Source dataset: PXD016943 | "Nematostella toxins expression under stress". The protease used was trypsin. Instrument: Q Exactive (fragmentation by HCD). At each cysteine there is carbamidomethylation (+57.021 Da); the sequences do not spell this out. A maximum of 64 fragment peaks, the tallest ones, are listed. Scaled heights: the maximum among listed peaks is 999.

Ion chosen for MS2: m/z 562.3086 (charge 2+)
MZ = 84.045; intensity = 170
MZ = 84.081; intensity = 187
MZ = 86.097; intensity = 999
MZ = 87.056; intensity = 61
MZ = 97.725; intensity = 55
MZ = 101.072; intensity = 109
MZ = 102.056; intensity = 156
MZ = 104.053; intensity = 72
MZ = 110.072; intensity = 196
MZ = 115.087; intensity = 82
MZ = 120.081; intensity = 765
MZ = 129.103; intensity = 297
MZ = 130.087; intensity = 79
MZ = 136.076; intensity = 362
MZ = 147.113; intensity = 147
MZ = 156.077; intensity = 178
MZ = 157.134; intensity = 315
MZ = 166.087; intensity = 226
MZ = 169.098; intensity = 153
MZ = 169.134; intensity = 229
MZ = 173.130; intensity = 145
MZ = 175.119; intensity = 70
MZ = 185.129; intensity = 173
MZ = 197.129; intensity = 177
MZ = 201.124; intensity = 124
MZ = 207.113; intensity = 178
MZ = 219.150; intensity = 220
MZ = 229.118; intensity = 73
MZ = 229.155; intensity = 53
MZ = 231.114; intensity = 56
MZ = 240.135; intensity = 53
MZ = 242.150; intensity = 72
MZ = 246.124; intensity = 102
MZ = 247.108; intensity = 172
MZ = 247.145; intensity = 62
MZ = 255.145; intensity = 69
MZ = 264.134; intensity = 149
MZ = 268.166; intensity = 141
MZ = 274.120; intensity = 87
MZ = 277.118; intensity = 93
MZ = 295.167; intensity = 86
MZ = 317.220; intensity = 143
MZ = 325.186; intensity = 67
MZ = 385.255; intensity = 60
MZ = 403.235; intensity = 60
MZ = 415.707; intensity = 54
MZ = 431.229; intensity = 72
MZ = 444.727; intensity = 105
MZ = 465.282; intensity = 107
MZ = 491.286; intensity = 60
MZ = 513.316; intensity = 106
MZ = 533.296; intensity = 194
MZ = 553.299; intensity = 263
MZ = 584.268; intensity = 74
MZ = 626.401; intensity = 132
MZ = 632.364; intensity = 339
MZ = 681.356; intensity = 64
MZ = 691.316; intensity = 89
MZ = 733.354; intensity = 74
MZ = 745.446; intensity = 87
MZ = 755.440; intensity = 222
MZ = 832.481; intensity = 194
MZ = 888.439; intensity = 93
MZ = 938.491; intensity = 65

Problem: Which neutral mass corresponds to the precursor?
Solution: With 1.00728 as the proton mass, (m/z − 1.00728) × 2 = 1122.603 Da.

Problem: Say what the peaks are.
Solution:
147.11	y1 +K
317.22	y3 +GL
533.30	y5 +TD
632.36	y6 +V
745.45	y7 +I
832.48	y8 +S
129.10	y1-H2O
130.09	y1-NH3
274.12	b2-H2O
101.07	a1
264.13	a2
553.30	precursor-H2O 2+
84.05	imm(Q-NH3)
84.08	imm(K-NH3)
86.10	imm(L/I)
136.08	imm(Y)

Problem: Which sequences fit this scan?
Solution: QYSIVTDGLK
Estimated confidence: high

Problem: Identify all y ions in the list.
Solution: y1, y3, y5, y6, y7 and y8.

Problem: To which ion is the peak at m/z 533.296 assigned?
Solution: m/z 533.296 is identified as y5, representing the last 5 residues (TDGLK), charge 1+.

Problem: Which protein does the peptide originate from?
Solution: Lipocalin/cytosolic fatty-acid binding domain-containing protein (NEMVEDRAFT_v1g170611, A7SH61), residues 126 to 135.

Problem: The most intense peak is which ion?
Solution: The identity of the m/z 86.097 peak is imm(L/I): the immonium ion of leucine or isoleucine.